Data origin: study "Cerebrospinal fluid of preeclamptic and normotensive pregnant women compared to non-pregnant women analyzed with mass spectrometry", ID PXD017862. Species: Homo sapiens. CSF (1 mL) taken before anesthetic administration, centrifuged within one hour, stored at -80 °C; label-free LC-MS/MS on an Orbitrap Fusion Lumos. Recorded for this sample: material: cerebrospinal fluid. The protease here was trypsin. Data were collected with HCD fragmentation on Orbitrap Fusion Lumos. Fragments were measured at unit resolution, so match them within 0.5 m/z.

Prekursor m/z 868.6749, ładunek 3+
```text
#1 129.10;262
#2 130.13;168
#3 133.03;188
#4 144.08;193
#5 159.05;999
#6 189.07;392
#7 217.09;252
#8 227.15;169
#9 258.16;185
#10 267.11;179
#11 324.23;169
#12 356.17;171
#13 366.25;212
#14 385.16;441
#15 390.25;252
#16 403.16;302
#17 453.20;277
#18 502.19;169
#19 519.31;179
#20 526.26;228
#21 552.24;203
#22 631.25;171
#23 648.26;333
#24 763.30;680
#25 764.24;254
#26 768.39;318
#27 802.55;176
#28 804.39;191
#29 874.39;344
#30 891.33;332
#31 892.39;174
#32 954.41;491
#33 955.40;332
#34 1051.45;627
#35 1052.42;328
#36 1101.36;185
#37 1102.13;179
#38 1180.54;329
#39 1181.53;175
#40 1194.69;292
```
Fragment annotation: {"390.25": "y3 +NQ[Deamidated]K", "519.31": "y4 +E", "648.26": "y5 +E", "763.30": "y6 +D", "891.33": "y7 +Q", "1101.36": "y17 2+", "1194.69": "y18 2+ +W", "217.09": "b2 +DT", "403.16": "b3 +W", "502.19": "b4 +V", "631.25": "b5 +E", "954.41": "b7 +HW", "129.10": "y1-H2O", "258.16": "y2-H2O", "874.39": "y7-NH3", "189.07": "a2", "385.16": "b3-H2O or b6 2+", "526.26": "b8 2+ or y8 2+", "1051.45": "y8 or b8", "1180.54": "b9 or y9", "159.05": "W immonium", "764.24": "y6 isotope", "892.39": "y7 isotope", "955.40": "b7 isotope"}
Sequence: DTWVEHWPEEDEC[Carbamidomethyl]QDEENQ[Deamidated]K
Conf.: favoured
Other possibilities: DTWVEHWPEEDEC[Carbamidomethyl]QDEEN[Deamidated]QK - outside chance
The peaks do not settle the modification site.
From protein: Complement C3 (C3, P01024) | Location: 1625-1644